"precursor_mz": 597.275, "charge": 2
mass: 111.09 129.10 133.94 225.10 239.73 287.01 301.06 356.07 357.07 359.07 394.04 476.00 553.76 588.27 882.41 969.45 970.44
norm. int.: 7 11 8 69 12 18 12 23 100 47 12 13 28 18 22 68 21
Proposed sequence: SHSC[+57.0215]KTFGNR
How sure: 90%
Theoretical neutral mass: 1192.5407 Da; Source protein: Oxidation resistance protein 1 (OXR1, Q8N573); Residues: 846-855; Species: Homo sapiens; Order taken from the database: C4-R10
Ions assigned: 225.10 is b2; 553.76 is y9++; 588.27 is prec-H2O++; 882.41 is y7; 969.45 is y8

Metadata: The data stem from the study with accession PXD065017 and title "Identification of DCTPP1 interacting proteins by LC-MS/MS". The sample was prepared from Homo sapiens. Conditions of this sample: strain: HTR-8/SVneo; material: cell lysate; treatment: anti-HA immunoprecipitation; extract: anti-HA immunoprecipitate, in-gel tryptic digest. Proteins were proteolysed with trypsin. Acquisition instrument: Orbitrap Eclipse. Where isotope peaks gave a fragment's charge, it was converted to its singly charged m/z.